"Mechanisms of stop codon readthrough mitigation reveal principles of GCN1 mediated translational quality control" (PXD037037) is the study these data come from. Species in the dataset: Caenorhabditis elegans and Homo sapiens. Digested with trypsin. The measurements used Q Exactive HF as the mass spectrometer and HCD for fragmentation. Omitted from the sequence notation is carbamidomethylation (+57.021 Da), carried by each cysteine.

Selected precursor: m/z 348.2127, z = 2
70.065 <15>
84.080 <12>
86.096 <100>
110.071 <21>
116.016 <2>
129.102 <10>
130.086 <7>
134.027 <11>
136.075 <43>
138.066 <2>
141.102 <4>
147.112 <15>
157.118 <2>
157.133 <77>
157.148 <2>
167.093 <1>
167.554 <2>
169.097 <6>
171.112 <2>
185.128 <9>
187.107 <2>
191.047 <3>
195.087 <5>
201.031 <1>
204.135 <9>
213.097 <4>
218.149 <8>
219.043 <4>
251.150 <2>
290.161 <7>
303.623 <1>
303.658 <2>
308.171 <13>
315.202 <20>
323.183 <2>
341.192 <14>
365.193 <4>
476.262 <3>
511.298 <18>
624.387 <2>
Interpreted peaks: 84.08 = immonium K-NH3; 86.10 = immonium L/I; 110.07 = immonium H; 129.10 = y_1-H2O+; 130.09 = y_1-NH3+; 147.11 = y_1+; 157.13 = a_2+; 167.09 = int(HG-CO); 171.11 = int(LG); 185.13 = b_2+; 187.11 = y_2-NH3+; 195.09 = int(HG); 204.14 = y_2+; 251.15 = int(LH); 308.17 = int(GLH); 323.18 = y_3-H2O+; 341.19 = y_3+; 365.19 = int(GLHG); 511.30 = y_5+; 624.39 = y_6+
Putative peptide: ALGLHGK [98%]
Mass error: -2.5 ppm | Explained intensity: 70% | Backbone bonds with an ion: 5 of 6 | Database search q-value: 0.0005 | Neutral mass: 694.411 Da | Order taken from the database: G3-L4